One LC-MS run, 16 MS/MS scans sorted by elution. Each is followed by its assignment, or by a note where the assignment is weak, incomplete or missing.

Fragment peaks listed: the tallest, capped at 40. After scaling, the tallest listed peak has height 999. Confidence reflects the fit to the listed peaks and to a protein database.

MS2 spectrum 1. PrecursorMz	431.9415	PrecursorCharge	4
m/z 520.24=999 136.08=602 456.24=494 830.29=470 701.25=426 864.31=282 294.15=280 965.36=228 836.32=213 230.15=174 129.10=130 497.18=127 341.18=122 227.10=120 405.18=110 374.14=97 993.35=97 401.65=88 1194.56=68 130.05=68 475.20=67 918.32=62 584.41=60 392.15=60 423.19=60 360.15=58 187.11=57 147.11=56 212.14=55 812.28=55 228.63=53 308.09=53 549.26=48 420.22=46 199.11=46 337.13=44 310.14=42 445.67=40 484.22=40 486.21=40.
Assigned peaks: y1 (147.11), y2 (294.15), y3 (423.19), y4 (520.24), b5 (830.29), b6 (993.35), b6 2+ (497.18), y1-H2O (129.10), y2-CH4SO (230.15), y3-H2O (405.18), y4-CH4SO (456.24), b5-H2O (812.28), a6 (965.36), PE-CO internal (199.11), PE internal (227.10), PEM[Oxidation] internal (374.14), ANHY internal (486.21), Y immonium (136.08)
Top candidate: VC[Glutathione]ANHYIVPEM[Oxidation]K - 0.85
Bonds covered: 6 of 11

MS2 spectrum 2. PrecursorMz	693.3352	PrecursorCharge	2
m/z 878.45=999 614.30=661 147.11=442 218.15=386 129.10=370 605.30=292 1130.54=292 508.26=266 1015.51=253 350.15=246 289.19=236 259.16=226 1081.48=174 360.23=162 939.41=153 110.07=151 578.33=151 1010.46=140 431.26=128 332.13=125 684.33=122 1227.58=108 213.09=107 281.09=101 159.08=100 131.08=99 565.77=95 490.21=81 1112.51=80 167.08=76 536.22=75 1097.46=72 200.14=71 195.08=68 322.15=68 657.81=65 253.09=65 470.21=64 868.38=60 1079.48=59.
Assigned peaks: y1 (147.11), y2 (218.15), y3 (289.19), y4 (360.23), y5 (431.26), y6 (578.33), y8 (878.45), y9 (1015.51), y9 2+ (508.26), y10 (1130.54), y10 2+ (565.77), y11 (1227.58), y11 2+ (614.30), y12 2+ (657.81), b2 (159.08), y1-H2O (129.10), y2-H2O (200.14), b5-H2O (490.21), b10-H2O (1079.48), a2 (131.08), precursor-H2O 2+ (684.33), PN[Deamidated] internal (213.09), N[Deamidated]H internal (253.09), PN[Deamidated]H internal (350.15), PN[Deamidated]HW internal (536.22), H immonium (110.07)
Top candidate: ASPN[Deamidated]HWNFAAAAK - 0.99
Bonds covered: 11 of 12 | Taxon: Sordaria macrospora

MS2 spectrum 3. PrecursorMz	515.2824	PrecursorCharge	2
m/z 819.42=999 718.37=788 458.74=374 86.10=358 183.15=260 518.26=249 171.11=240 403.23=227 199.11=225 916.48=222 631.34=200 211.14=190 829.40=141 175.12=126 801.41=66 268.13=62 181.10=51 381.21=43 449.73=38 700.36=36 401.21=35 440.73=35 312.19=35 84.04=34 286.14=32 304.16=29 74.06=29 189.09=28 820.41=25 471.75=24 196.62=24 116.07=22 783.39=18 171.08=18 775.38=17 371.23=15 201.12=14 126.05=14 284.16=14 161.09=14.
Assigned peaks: y1 (175.12), y2 (304.16), y3 (403.23), y4 (518.26), y5 (631.34), y6 (718.37), y7 (819.42), y8 (916.48), y8 2+ (458.74), b2 (211.14), b3 (312.19), y6-H2O (700.36), y7-H2O (801.41), y7-H2O 2+ (401.21), y8-H2O 2+ (449.73), b4-H2O (381.21), a2 (183.15), TS-CO internal (161.09), TS-H2O internal (171.08), PT-CO internal (171.11), PT-H2O internal (181.10), TS internal (189.09), PT internal (199.11), SL internal (201.12), PTS-H2O internal (268.13), PTS internal (286.14), T immonium (74.06), E-H2O immonium (84.04), L/I immonium (86.10)
Top candidate: LPTSLDVER - 0.99
Bonds covered: 8 of 8 | Taxon: Sordaria macrospora | Specificity: one end was not made by the enzyme

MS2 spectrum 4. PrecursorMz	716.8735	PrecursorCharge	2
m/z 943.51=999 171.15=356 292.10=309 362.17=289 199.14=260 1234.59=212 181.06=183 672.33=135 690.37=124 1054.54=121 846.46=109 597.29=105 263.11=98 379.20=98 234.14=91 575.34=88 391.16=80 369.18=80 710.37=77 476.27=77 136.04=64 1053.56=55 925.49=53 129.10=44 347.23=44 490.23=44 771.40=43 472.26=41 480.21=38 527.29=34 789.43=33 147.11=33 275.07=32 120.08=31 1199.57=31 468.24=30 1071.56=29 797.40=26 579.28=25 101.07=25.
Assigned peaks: y1 (147.11), y2 (234.14), y3 (347.23), y4 (476.27), y5 (575.34), y6 (690.37), y7 (789.43), y8 (846.46), y9 (943.51), y9 2+ (472.26), y10 (1071.56), y11 (1234.59), b2 (199.14), b3 (362.17), b4 (490.23), y1-H2O (129.10), y9-H2O (925.49), y10-H2O (1053.56), y10-NH3 (1054.54), y10-H2O 2+ (527.29), a2 (171.15), VM[Dioxidation] internal (263.11), M[Dioxidation]Q internal (292.10), PGVD internal (369.18), VM[Dioxidation]Q internal (391.16), PGVDV internal (468.24), PGVDVE internal (597.29)
Top candidate: VVM[Dioxidation]QPGVDVEISK - 0.90
Bonds covered: 11 of 12 | Taxon: Sordaria macrospora

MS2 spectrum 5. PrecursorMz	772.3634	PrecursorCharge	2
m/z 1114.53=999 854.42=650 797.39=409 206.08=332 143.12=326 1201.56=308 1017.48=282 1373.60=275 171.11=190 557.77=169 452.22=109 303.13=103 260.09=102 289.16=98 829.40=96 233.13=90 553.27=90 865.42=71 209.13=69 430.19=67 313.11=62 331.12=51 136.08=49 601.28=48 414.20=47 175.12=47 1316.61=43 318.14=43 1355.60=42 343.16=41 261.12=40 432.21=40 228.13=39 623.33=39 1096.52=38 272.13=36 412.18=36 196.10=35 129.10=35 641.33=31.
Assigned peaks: y1 (175.12), y3 (289.16), y4 (452.22), y5 (553.27), y7 (797.39), y8 (854.42), y9 (1017.48), y10 (1114.53), y10 2+ (557.77), y11 (1201.56), y11 2+ (601.28), y13 (1373.60), b2 (171.11), b3 (228.13), b4 (343.16), b5 (430.19), y10-H2O (1096.52), y13-H2O (1355.60), b5-H2O (412.18), a2 (143.12), PY-CO internal (233.13), GDS internal (260.09), PY internal (261.12), VGD internal (272.13), PYG internal (318.14), Y immonium (136.08)
Top candidate: AVGDSPYGPFTYGGR - 0.99
Bonds covered: 11 of 14 | Taxon: Sordaria macrospora | Specificity: one end was not made by the enzyme

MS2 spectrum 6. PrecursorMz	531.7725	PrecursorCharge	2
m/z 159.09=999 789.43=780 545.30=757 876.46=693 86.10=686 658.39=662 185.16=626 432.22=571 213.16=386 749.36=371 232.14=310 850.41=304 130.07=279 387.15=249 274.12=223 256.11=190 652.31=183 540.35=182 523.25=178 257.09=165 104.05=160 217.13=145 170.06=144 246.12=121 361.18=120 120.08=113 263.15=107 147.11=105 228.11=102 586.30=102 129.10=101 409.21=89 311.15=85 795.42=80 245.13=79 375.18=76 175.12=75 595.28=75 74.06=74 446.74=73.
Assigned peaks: y1 (175.12), y2 (232.14), y3 (361.18), y4 (432.22), y5 (545.30), y6 (658.39), y7 (789.43), y8 (876.46), b2 (274.12), b2-H2O (256.11), b3-H2O (387.15), a2 (246.12), ML-CO internal (217.13), ML internal (245.13), L/I immonium (86.10), M immonium (104.05), W immonium (159.09)
Top candidate: WSMLLAEGR - 0.99
Bonds covered: 8 of 8 | Taxon: Sordaria macrospora

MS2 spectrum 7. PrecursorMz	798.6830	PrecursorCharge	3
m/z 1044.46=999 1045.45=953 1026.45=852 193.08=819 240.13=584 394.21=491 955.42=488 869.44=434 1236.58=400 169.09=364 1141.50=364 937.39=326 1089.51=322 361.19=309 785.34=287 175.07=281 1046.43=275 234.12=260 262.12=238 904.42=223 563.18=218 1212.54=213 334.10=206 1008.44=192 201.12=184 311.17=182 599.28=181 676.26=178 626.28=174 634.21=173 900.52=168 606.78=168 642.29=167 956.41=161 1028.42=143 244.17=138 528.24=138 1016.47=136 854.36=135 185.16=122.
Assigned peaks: y2 (193.08), b7 (528.24), b8 (599.28), b10 (785.34), b13 (1044.46), b14 (1141.50), b15 (1212.54), y2-H2O (175.07), b11-H2O (854.36), b12-H2O (955.42), b12-NH3 (956.41), b13-H2O (1026.45), APA internal (240.13), APAA internal (311.17), DSM internal (334.10)
Top candidate: VN[Deamidated]GGAGAAGESTAPAAATAGGDSMDISS - 0.80

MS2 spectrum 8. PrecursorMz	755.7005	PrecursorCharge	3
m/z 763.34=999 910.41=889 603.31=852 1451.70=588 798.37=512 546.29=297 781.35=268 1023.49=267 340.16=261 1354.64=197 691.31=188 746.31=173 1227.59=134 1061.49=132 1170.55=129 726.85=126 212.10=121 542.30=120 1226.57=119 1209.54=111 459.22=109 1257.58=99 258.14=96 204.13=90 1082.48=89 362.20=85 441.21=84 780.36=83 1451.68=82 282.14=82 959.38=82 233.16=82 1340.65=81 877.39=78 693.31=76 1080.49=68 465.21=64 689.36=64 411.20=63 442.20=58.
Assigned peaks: y4 (465.21), y6 (691.31), y10 (1080.49)
Top candidate: LIDQATADAITAGFNAPETGC[Carbamidomethyl]K via the M+1 peak - 0.60; else APSRDGPSPGFGMPTPNGRNPR - 0.05
Another sequence also explains some of the peaks.

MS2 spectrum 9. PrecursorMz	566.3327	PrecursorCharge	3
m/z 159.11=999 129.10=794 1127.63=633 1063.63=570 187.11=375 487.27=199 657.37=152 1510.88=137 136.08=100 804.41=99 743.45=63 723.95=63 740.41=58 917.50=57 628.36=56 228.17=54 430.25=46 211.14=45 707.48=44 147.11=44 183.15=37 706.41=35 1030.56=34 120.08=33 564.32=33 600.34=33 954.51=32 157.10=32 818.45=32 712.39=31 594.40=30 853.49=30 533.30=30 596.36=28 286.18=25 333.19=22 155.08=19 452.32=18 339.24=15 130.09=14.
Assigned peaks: y1 (147.11), y2 (333.19), y3 (430.25), y4 (487.27), y5 (600.34), y6 (657.37), y7 (804.41), y9 (1030.56), y10 (1127.63), y10 2+ (564.32), y11 2+ (628.36), y13 2+ (706.41), y14 (1510.88), b2 (187.11), b3 (286.18), y1-H2O (129.10), y1-NH3 (130.09), y7-CH4SO (740.41), y8-CH4SO (853.49), y10-CH4SO (1063.63), y11-CH4SO 2+ (596.36), a2 (159.11), GP internal (155.08), VG internal (157.10), PL-CO internal (183.15), PL internal (211.14), VK internal (228.17), KPL internal (339.24), KPLL internal (452.32)
Top candidate: SVVGVKPLLM[Oxidation]GIGPWK - 0.99
Bonds covered: 12 of 15 | Taxon: Sordaria macrospora | Specificity: one end was not made by the enzyme

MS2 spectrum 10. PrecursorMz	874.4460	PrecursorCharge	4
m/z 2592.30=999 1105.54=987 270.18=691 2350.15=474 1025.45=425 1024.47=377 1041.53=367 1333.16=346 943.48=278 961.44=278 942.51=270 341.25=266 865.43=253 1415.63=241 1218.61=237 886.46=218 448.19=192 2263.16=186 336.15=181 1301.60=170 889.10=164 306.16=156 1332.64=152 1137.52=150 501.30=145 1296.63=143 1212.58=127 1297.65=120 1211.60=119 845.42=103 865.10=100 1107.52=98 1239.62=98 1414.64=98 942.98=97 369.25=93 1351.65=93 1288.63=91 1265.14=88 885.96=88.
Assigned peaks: y5 (501.30), y10 (1105.54), y11 (1218.61), y16 2+ (885.96), y17 2+ (942.51), y20 (2263.16), y21 (2350.15), y23 2+ (1239.62), y24 (2592.30), y24 2+ (1296.63), b3 (270.18), b4 (369.25), y8-CH4SO (845.42), b9-NH3 (886.46), a4 (341.25), TAY internal (336.15)
Top candidate: IGVVQTAYANGASTN[Deamidated]YISSHLKLPVM[Oxidation]C[Carbamidomethyl]TPTGVK - 0.50; else IGVVQTAYAN[Deamidated]GASTNYISSHLKLPVM[Oxidation]C[Carbamidomethyl]TPTGVK - 0.30
These differ only in where the modification sits.

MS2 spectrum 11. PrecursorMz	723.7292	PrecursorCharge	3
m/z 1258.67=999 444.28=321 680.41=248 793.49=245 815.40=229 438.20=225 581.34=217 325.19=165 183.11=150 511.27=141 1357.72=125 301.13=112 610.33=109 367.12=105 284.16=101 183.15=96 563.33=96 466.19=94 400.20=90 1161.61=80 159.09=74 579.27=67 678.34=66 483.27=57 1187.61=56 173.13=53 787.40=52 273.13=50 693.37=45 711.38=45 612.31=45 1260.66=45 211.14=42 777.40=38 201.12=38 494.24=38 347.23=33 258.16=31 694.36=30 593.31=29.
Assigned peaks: y3 (347.23), y4 (444.28), y5 (581.34), y6 (680.41), y7 (793.49), y11 (1161.61), y12 (1258.67), y13 (1357.72), b2 (201.12), y5-H2O (563.33), b2-H2O (183.11), b3-H2O (284.16), a2 (173.13), PI-CO internal (183.15), PI internal (211.14), NW-CO internal (273.13), NW internal (301.13), PIN internal (325.19), PGD[Dehydrated]D internal (367.12), NWV internal (400.20), PGD[Dehydrated]DV internal (466.19), PINW internal (511.27), PGD[Dehydrated]DVI internal (579.27), PINWV internal (610.33), W immonium (159.09)
Top candidate: VTTPINWVPGD[Dehydrated]DVIVHPSIK - 0.20; else VTTPINWVPGDD[Dehydrated]VIVHPSIK - 0.20
These differ only in where the modification sits.

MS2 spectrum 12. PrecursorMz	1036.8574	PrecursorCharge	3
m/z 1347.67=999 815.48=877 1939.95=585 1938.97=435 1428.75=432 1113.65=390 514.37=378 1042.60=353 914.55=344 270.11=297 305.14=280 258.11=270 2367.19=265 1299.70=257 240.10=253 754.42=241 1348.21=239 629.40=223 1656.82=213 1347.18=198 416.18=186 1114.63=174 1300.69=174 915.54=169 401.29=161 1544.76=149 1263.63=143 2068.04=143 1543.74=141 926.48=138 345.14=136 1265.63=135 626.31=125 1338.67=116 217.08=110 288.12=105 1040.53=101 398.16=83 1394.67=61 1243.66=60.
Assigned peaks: y3 (401.29), y4 (514.37), y5 (629.40), y6 (815.48), y7 (914.55), y8 (1042.60), y9 (1113.65), y11 (1299.70), y12 (1428.75), y17 (1939.95), y18 (2068.04), y21 (2367.19), y25 2+ (1347.18), b3 (288.12), b4 (416.18), y25-NH3 2+ (1338.67), b3-H2O (270.11), b4-H2O (398.16), SE internal (217.08), EQ-H2O internal (240.10), EQ internal (258.11), SEQ internal (345.14)
Top candidate: ASEQPASAGLEKPADLDEGEAQVWDILIR - 0.99
Bonds covered: 14 of 28 | Taxon: Sordaria macrospora | Specificity: one end was not made by the enzyme

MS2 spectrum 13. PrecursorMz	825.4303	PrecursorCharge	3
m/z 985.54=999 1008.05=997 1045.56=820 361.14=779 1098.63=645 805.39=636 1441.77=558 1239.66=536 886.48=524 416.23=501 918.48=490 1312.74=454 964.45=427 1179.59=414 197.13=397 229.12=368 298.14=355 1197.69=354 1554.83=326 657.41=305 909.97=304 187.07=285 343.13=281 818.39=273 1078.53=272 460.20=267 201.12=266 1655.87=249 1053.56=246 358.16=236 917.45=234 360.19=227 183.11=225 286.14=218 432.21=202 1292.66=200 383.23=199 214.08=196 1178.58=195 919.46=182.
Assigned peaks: y4 (416.23), y6 (657.41), y8 (886.48), y9 (985.54), y10 (1098.63), y11 (1197.69), y13 (1441.77), y18 2+ (1008.05), b4 (361.14), b5 (460.20), b3-H2O (214.08), b4-H2O (343.13), a5 (432.21), GE internal (187.07), VP internal (197.13), EV-CO internal (201.12), EV internal (229.12), GEV internal (286.14), LED internal (358.16), PVY internal (360.19)
Top candidate: SSGEVPVYTLEDVLVNDIKGPSR - 0.99
Bonds covered: 9 of 22 | Taxon: Sordaria macrospora | Specificity: one end was not made by the enzyme

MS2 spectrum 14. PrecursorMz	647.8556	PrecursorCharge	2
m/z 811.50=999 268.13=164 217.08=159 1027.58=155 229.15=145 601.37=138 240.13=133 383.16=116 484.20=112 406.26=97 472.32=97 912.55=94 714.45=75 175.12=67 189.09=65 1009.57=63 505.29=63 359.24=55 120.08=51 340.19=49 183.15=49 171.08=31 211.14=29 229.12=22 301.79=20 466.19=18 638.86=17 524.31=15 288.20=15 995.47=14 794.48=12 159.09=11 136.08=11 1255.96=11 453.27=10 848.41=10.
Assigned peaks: y1 (175.12), y2 (288.20), y3 (359.24), y4 (472.32), y5 (601.37), y6 (714.45), y7 (811.50), y7 2+ (406.26), y8 (912.55), y9 (1027.58), b3 (268.13), b4 (383.16), b5 (484.20), y7-NH3 (794.48), y9-H2O (1009.57), y9-H2O 2+ (505.29), b5-H2O (466.19), a3 (240.13), PL-CO internal (183.15), DT-CO internal (189.09), PL internal (211.14), DT internal (217.08), ID internal (229.12), PLE internal (340.19), PLEL internal (453.27), PLELA internal (524.31)
Top candidate: GN[Ammonia-loss]IDTPLELAIR - 0.70

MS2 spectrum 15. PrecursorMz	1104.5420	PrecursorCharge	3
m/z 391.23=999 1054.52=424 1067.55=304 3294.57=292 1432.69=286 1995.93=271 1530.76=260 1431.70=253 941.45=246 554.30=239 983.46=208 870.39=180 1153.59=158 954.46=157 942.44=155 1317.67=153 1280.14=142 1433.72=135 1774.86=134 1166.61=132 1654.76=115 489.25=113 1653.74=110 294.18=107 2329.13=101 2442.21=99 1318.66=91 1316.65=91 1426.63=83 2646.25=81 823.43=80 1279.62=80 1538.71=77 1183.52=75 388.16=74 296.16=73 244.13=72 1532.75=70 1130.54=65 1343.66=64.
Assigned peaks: y2 (294.18), y3 (391.23), y4 (554.30), y7 (941.45), y9 (1153.59), y10 (1316.65), y11 (1431.70), y12 (1530.76), y19 (2329.13), y20 (2442.21), b3 (296.16), b8 (870.39), b9 (983.46), b10 (1054.52), b14 (1538.71), b15 (1653.74), b18 (1995.93), KD internal (244.13), IC[Carbamidomethyl]N internal (388.16)
Top candidate: [Glu->pyro-Glu]-ELASDEKDLAEQNIDKVDYVIC[Carbamidomethyl]NLYPFK - 0.65

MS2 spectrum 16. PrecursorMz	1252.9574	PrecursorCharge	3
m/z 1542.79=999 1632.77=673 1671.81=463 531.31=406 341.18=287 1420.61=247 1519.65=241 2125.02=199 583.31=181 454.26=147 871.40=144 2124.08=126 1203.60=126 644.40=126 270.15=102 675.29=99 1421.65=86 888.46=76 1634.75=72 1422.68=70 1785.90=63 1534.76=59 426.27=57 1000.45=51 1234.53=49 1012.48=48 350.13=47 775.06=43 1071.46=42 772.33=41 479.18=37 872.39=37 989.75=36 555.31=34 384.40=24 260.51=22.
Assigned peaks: y5 (531.31), y6 (644.40), y8 (888.46), y11 (1203.60), y14 (1542.79), y15 (1671.81), b7 (772.33), b8 (871.40), b9 (1000.45), b11 (1234.53), b12 2+ (675.29), b13 (1420.61), b15 (1632.77), PTA internal (270.15), PTAA internal (341.18), AYD internal (350.13), PTAAI internal (454.26), EAYD internal (479.18), PTAAIE internal (583.31)
Top candidate: LVSHS[Phospho]PAVEAYDAVIPTAAIEPELSEVEDLPSLSK - 0.75; else LVS[Phospho]HSPAVEAYDAVIPTAAIEPELSEVEDLPSLSK - 0.15
These differ only in where the modification sits.
Taxon: Sordaria macrospora

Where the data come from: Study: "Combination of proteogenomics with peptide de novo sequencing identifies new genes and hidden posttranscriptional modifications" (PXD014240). Sample: Sordaria macrospora. Experimental condition: strain: R19027 (wild type); genotype: wild type; genome: PRJNA391581; material: mycelium; time: 7 days; medium: BMM liquid medium; method: trypsin digestion, pH 8. Enzymatic digestion was performed using trypsin.